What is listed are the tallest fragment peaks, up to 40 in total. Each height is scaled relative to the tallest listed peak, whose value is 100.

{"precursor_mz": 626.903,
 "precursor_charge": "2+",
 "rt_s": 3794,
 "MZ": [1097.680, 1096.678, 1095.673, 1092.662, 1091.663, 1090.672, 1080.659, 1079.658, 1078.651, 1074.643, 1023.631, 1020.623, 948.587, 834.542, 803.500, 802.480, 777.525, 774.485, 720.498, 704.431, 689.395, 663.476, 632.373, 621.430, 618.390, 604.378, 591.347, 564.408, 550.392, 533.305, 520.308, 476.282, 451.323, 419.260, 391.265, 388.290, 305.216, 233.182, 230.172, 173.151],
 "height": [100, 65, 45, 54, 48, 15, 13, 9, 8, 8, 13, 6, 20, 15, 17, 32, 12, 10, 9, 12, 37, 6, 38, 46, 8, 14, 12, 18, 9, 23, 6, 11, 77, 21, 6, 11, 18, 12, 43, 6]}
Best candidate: (tmtpro)-NGGVGIK(tmtpro) 0.99
Calculated monoisotopic mass: 1251.7796 Da; Cleavages seen: 6 of 6; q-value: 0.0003; From protein: Heat shock protein 105 kDa (Hsph1, Q61699); Protein positions: 96-102; Taxon: Mus musculus
Marked peaks: y1 451.323 | y3 621.430 | b4 632.373 | b5 689.395 | b6 802.480 | b3 533.305 | b1 419.260 | tag ion 305.216 | y2 564.408 | y6 834.542 | a4 604.378 | y5 777.525 | b2 476.282 | a6 774.485 | y4 720.498 | prec-17^2+ 618.390 | a1 391.265

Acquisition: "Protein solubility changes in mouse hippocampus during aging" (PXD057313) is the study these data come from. Organism(s): Mus musculus. The sample: run type: fraction series; material: hippocampus; fraction: 1. Digestion was done with trypsin. Tandem mass spectra were obtained on Orbitrap Exploris 480 by means of HCD fragmentation.